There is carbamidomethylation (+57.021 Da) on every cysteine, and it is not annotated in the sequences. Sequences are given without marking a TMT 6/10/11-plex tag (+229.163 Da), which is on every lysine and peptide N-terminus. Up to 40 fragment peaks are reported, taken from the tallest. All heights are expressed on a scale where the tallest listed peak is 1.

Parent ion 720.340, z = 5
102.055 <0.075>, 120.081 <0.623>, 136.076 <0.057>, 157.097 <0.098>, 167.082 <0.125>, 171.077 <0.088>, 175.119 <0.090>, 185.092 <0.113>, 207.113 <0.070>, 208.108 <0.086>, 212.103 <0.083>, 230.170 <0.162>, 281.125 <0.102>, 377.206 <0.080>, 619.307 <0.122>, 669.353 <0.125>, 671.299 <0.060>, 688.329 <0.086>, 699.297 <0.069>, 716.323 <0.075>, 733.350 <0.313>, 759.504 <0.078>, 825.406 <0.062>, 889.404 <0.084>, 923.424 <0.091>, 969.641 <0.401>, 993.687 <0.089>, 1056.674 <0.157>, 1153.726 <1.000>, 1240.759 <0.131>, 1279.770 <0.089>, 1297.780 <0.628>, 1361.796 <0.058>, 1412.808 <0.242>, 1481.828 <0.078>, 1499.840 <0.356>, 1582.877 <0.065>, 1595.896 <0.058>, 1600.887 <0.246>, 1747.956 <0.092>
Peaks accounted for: {"y1": 175.119, "y5": 759.504, "y7": 969.641, "y8": 1056.674, "y9": 1153.726, "y10": 1240.759, "y11": 1297.780, "y12": 1412.808, "y13": 1499.840, "y14": 1600.887, "y15": 1747.956, "b1": 377.206, "b3": 619.307, "b4": 733.350, "y11-H2O": 1279.770, "y13-H2O": 1481.828, "y14-H2O": 1582.877, "b4-CH4SO": 669.353, "b4-NH3": 716.323, "b6-H3PO4": 889.404, "internal-PS-CO": 157.097, "internal-PS-H2O": 167.082, "internal-PS": 185.092, "internal-PN": 212.103, "immonium F": 120.081, "intact tag": 230.170}
Match: M(+15.99)QNNSS(+79.97)PSIS(+79.97)PNTSFTSDGSPSPLGGIKR
Conf.: 40%
Also possible: M(+15.99)QNNS(+79.97)SPSIS(+79.97)PNTSFTSDGSPSPLGGIKR (10%); M(+15.99)QNNSS(+79.97)PS(+79.97)ISPNTSFTSDGSPSPLGGIKR (10%); M(+15.99)QNNSS(+79.97)PSISPNTS(+79.97)FTSDGSPSPLGGIKR (10%); other (30%)

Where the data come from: Biological source: Homo sapiens. Experimental condition: strain: iPSC line with NKX2-1 GFP and SFTPC tdTomato reporters; material: iPSC-derived alveolar epithelial type 2 cells; genotype: doxycycline-inducible KRAS G12D in AAVS1; extract: phosphopeptide enrichment; tmt mix: doxycycline vs vehicle. Protein cleavage by trypsin. MS/MS acquired on Q Exactive HF-X. Fragment peaks have been charge-reduced to 1+ wherever their charge could be determined.